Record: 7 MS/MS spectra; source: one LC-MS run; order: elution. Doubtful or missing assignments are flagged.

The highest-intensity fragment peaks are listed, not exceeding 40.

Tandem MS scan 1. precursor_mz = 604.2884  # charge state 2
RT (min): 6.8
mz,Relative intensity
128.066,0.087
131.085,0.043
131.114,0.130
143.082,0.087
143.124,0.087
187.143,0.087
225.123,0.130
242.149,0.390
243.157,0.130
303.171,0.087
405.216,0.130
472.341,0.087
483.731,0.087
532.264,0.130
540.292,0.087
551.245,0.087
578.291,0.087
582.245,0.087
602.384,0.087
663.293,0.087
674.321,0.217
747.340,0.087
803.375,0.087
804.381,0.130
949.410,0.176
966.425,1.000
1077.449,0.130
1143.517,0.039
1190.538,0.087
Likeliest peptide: LQYEQENQR [very likely, 90%]
Modifications: none; Calculated mass: 1206.5629 Da; Mass error: -0.6 ppm; Cleavages seen: 3 of 8
Labelled peaks: y5 674.321 | y7 966.425 | b2 242.149 | b3 405.216 | y7-NH3 949.410 | y8-NH3 1077.449 | b2-NH3 225.123

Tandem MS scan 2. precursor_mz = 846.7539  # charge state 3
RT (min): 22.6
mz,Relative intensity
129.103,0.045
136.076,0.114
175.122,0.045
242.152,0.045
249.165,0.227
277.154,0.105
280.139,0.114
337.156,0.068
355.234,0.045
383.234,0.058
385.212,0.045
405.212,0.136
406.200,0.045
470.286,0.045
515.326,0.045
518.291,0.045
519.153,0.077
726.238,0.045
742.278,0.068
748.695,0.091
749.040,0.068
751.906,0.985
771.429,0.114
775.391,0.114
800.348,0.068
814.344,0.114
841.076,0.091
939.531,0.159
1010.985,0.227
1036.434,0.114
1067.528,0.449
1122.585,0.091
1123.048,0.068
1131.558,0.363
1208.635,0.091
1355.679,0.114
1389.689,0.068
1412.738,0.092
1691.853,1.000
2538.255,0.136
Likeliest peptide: YLQLC[+57.0215]NEDPRYFPAPEKLER [very likely, 90%]
Modifications: carbamidomethylation on C5; Calculated mass: 2537.2373 Da; Mass error: +1.0 ppm; Cleavages seen: 7 of 19
Labelled peaks: y1 175.122 | y6 771.429 | y8 939.531 | y12 2+ 751.906 | y16 2+ 1010.985 | y17 2+ 1067.528 | y18 2+ 1131.558 | b2 277.154 | b3 405.212 | b4 518.291 | b8 1036.434 | y18-NH3 2+ 1123.048 | a2 249.165 | precursor-NH3 3+ 841.076 | internal LQL 355.234 | immonium Y 136.076

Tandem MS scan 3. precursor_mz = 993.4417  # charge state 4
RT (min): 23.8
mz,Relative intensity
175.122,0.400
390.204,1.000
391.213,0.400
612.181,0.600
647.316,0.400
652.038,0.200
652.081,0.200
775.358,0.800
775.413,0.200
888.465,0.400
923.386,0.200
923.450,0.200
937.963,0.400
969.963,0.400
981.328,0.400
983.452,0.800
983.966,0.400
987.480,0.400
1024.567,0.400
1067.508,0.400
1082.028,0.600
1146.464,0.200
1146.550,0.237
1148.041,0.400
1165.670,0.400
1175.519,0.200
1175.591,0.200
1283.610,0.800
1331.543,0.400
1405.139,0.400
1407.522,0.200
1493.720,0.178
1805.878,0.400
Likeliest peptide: AREGVTEMLLENHPLDC[+57.0215]PVC[+57.0215]DQGGEC[+57.0215]DLQEQSQR [toss-up, 60%]
Labelled peaks: y1 175.122 | y3 390.204 | y5 647.316 | y6 775.358 | y7 888.465 | b9 987.480 | b16 1805.878 | b17 2+ 983.452 | y9-NH3 1146.464 | y11-H2O 1331.543

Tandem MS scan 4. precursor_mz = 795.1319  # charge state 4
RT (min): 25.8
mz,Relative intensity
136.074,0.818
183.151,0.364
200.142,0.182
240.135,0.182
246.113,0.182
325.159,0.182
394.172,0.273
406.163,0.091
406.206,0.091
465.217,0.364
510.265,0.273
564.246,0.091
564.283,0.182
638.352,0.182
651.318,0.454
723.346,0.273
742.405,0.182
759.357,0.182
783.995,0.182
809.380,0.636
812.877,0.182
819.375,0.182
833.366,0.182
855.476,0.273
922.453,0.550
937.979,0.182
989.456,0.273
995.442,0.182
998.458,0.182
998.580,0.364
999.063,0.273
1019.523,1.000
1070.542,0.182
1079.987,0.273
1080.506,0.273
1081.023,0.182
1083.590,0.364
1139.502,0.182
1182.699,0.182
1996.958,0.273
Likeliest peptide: GKDNFADEYVDEKIGLSNYPLSASVAC[+57.0215]SK [very likely, 90%]
Modifications: carbamidomethylation on C27; Calculated mass: 3176.4972 Da; Mass error: +0.4 ppm; Cleavages seen: 10 of 28
Labelled peaks: y3 394.172 | y4 465.217 | y5 564.283 | y6 651.318 | y8 809.380 | y9 922.453 | y10 1019.523 | y10 2+ 510.265 | b10 1139.502 | b14 2+ 812.877 | b18 2+ 998.458 | b19 2+ 1079.987 | b18-H2O 2+ 989.456 | immonium Y 136.074

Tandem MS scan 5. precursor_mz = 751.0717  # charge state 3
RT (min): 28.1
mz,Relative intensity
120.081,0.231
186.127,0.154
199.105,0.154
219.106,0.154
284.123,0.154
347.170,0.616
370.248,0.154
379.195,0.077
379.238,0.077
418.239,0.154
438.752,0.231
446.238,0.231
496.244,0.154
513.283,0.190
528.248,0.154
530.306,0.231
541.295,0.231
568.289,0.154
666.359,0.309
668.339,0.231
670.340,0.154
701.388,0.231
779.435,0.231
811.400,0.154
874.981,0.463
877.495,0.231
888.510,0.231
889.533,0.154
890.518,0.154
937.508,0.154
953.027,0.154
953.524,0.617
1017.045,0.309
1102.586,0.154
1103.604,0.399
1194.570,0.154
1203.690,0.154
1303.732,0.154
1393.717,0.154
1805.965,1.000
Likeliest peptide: FAQVGNATRPVSFPIVAFSSR [very likely, 90%]
Modifications: none; Calculated mass: 2250.1909 Da; Mass error: +1.0 ppm; Cleavages seen: 8 of 20
Labelled peaks: y4 496.244 | y6 666.359 | y7 779.435 | y8 2+ 438.752 | y16 2+ 874.981 | y17 1805.965 | y18 2+ 953.027 | y19 2+ 1017.045 | b3 347.170 | b4 446.238 | b7-H2O 670.340 | immonium F 120.081

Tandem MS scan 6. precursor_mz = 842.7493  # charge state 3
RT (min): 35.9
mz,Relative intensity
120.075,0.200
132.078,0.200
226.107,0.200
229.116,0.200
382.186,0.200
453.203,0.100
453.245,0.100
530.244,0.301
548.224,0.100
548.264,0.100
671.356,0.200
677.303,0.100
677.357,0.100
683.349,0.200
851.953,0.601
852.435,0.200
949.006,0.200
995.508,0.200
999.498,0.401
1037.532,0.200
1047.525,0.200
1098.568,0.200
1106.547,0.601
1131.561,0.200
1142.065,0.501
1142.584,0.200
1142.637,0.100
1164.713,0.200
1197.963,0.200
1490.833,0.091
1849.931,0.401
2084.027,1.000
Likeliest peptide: GWAQSFFPVAQEIC[+57.0215]FNEALRR [very likely, 90%]
Modifications: carbamidomethylation on C14; Calculated mass: 2525.2274 Da; Mass error: -0.5 ppm; Cleavages seen: 5 of 20
Labelled peaks: y7 2+ 453.245 | y15 1849.931 | y17 2084.027 | y18 2+ 1106.547 | y19 2+ 1142.065 | b6 677.303

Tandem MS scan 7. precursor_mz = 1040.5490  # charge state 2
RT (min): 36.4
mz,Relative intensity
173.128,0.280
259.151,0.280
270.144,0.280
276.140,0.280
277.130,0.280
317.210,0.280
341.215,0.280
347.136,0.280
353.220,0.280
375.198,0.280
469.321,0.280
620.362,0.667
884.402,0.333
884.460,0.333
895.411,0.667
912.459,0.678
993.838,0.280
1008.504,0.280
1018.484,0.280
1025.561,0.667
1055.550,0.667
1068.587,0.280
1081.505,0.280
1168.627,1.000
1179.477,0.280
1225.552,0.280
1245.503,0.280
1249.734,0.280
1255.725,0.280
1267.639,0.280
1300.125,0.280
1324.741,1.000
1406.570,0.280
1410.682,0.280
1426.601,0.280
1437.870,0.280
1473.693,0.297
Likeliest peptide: GGWDNLLGVIPGGSSVPVMPK [toss-up, 60%]
Labelled peaks: y11 1055.550 | y12 1168.627 | y14 1324.741 | b9 912.459 | b10 1025.561 | b15 1410.682 | y9-NH3 884.460 | b10-NH3 1008.504 | internal NLL 341.215

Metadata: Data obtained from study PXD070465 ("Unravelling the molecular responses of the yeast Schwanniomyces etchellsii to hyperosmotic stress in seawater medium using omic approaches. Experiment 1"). Schwanniomyces etchellsii was grown in freshwater-based (YPD) or seawater-based (SW-YPD) medium and sampled at different growth stages. Proteomes were compared to find molecular features behind its halotolerance. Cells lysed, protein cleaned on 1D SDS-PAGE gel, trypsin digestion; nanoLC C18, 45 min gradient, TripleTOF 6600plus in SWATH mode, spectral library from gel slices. Sample details: organism: Schwanniomyces etchellsii; strain: CECT 11406; material: yeast cells. The digesting enzyme was trypsin. Instrument: TripleTOF 6600+.